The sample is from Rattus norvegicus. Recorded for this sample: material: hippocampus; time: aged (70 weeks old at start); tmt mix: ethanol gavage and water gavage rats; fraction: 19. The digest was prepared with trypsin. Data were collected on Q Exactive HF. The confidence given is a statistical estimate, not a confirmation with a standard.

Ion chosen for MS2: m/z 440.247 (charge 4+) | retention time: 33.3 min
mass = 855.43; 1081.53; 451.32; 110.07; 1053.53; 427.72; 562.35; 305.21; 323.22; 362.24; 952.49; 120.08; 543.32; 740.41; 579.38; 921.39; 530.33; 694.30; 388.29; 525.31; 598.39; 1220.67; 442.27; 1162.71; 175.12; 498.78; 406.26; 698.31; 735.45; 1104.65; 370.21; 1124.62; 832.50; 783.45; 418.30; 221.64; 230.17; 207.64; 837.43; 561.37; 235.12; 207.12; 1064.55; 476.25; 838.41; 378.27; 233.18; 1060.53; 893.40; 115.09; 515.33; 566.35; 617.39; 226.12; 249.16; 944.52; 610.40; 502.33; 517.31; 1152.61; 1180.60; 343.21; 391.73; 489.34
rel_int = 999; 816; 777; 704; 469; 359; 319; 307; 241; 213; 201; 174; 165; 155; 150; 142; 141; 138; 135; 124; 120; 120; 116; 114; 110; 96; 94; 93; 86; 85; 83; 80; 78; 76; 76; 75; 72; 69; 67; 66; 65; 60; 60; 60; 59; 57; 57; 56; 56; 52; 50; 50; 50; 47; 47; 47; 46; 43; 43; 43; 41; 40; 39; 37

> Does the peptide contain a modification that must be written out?
Yes (a TMTpro tag on the N-terminus and a TMTpro tag on K9).

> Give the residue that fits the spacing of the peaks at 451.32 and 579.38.
The gap equals 128.06 and corresponds to glutamine (Q), which has a residue mass of 128.06.

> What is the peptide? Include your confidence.
(tmtpro)-RYDDPEVQK(tmtpro)
Confidence: 0.99

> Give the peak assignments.
305.21 is intact tag, 370.21 is b3++, 427.72 is b4++, 451.32 is y1, 476.25 is b5++, 561.37 is y2-H2O, 562.35 is y2-NH3, 579.38 is y2